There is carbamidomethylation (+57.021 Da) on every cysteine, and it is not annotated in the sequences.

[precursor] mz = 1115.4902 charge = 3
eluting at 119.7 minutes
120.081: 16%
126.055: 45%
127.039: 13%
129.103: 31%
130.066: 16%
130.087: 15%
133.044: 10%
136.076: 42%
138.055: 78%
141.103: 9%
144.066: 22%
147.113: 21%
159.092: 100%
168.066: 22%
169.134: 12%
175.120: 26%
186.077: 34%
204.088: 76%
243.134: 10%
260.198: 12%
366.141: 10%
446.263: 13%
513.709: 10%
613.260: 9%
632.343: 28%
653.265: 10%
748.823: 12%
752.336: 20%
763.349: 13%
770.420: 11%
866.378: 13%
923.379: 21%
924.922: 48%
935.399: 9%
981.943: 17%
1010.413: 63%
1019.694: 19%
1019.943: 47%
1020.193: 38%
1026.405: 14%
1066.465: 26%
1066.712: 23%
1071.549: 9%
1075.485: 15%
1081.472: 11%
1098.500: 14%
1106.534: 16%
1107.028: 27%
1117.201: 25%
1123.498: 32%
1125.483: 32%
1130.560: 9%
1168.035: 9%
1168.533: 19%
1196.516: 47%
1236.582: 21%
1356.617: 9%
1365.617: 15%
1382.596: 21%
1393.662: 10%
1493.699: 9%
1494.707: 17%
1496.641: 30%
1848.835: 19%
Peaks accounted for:
147.113 y1 +K
260.198 y2 +I
446.263 y4 +GE
763.349 y7 +SDD
923.379 y8 +C
1010.413 y9 +S
1123.498 y10 +L
1236.582 y11 +L
1365.617 y12 +E
1848.835 y17
924.922 y17^2
981.943 y18^2 +N
653.265 b6
752.336 b7 +V
866.378 b8 +N
1026.405 b9 +C
513.709 b9^2
1125.483 b10 +V
1196.516 b11 +A
1382.596 b12 +W
1496.641 b13 +N
748.823 b13^2
1168.035 b21^2
129.103 y1-18
130.087 y1-17
1066.465 y19-17^2
243.134 int EL
613.260 int PSGNQE
133.044 C(cam) immonium
159.092 W immonium
1168.533 b21^2 isotope
Best hit: NAHSQDVNCVAWNPSGNQELLSCSDDGEIK
ID confidence: 99%
Other contenders: nothing close
Mods: only the fixed ones; Elemental formula: C136H210N42O53S2; Calculated mass: 3343.4470 Da; Backbone bonds with an ion: 17 of 29; Protein's organism: Bombyx mori; Residues the ladder does not order: N1-D6, P14-Q18, S24-D26, G27-E28

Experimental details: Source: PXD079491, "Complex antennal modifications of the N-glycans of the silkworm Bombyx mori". The sample material stems from Bombyx mori. Conditions of this sample: extract: HILIC glycopeptide enrichment, trypsin in-solution digest. Enzyme used for proteolysis: trypsin. Recorded with HCD fragmentation (instrument: Q Exactive HF).